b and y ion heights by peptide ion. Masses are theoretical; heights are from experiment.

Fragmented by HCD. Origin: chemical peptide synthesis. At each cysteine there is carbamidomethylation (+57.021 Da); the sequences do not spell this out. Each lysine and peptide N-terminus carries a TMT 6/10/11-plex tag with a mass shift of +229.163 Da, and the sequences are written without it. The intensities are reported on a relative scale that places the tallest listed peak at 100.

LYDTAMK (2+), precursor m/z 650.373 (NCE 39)
343.254: 80 b_1
376.276: 100 y_1
506.318: 20 b_2
507.316: 40 y_2
578.353: 24 y_3
621.345: 77 b_3
679.401: 57 y_4
722.392: 21 b_4
793.429: 26 b_5
794.428: 27 y_5
924.470: 8 b_6
957.491: 21 y_6

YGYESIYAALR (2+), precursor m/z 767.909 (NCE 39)
175.119: 100 y_1
359.240: 6 y_3
393.234: 15 b_1
430.277: 8 y_4
450.255: 19 b_2
613.318: 12 b_3
742.361: 25 b_4
793.457: 26 y_7
829.393: 49 b_5
942.477: 44 b_6
1105.540: 16 b_7
1142.584: 37 y_10
1176.578: 19 b_8
1247.615: 15 b_9
1360.699: 20 b_10

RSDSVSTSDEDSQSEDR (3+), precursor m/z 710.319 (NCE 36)
175.119: 56 y_1
290.146: 31 y_2
294.669: 100 b_3(2+)
338.185: 21 b_4(2+)
387.719: 18 b_5(2+)
431.235: 21 b_6(2+)
481.759: 16 b_7(2+)
506.221: 34 y_4
582.788: 98 b_9(2+)
588.330: 12 b_3
634.279: 11 y_5
647.310: 30 b_10(2+)
675.362: 9 b_4
704.823: 66 b_11(2+)
721.311: 59 y_6
748.339: 14 b_12(2+)
774.431: 13 b_5
812.368: 13 b_13(2+)
836.338: 48 y_7
920.406: 13 b_15(2+)
965.381: 38 y_8
977.919: 14 b_16(2+)
1080.408: 32 y_9
1167.440: 38 y_10
1268.487: 17 y_11
1355.519: 16 y_12